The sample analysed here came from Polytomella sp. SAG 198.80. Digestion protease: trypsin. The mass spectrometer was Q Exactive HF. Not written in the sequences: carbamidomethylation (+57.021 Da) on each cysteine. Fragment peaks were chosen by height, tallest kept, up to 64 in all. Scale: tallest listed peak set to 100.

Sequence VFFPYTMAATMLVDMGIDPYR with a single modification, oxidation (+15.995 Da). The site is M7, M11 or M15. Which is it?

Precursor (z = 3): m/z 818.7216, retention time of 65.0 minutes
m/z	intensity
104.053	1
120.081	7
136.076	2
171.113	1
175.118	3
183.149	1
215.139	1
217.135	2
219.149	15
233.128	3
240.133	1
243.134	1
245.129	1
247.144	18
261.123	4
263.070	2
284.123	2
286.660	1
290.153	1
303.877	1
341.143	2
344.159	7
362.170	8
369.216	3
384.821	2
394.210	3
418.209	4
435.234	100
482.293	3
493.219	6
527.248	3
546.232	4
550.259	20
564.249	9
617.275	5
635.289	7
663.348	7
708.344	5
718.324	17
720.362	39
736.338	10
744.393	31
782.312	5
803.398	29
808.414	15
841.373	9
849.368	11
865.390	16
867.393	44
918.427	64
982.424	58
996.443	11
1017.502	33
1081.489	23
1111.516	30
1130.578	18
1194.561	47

Position of the modification: M15. Written out: VFFPYTMAATMLVDM[Oxidation]GIDPYR. Judged by y7 at 867.393, y8 at 982.424 and y10 at 1194.561, the fit is to M15 and not to M11. What is seen for y7 at 867.393, y8 at 982.424 and y10 at 1194.561 fits M15 and does not fit M7.

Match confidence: 99%
Assignments: 175.118 y1, 435.234 y3, 550.259 y4, 663.348 y5, 720.362 y6, 867.393 y7, 982.424 y8, 1081.489 y9, 1194.561 y10, 247.144 b2, 394.210 b3, 418.209 y3-NH3, 803.398 y7-CH4SO, 918.427 y8-CH4SO, 1130.578 y10-CH4SO, 841.373 y15-H2O^2+, 1111.516 b10-H2O, 219.149 a2, 171.113 int. GI, 233.128 int. PY-CO, 245.129 int. FP, 261.123 int. PY, 263.070 int. DM[Oxidation], 344.159 int. PYT-H2O, 362.170 int. PYT, 564.249 int. PYTMA, 104.053 imm M, 120.081 imm F, 136.076 imm Y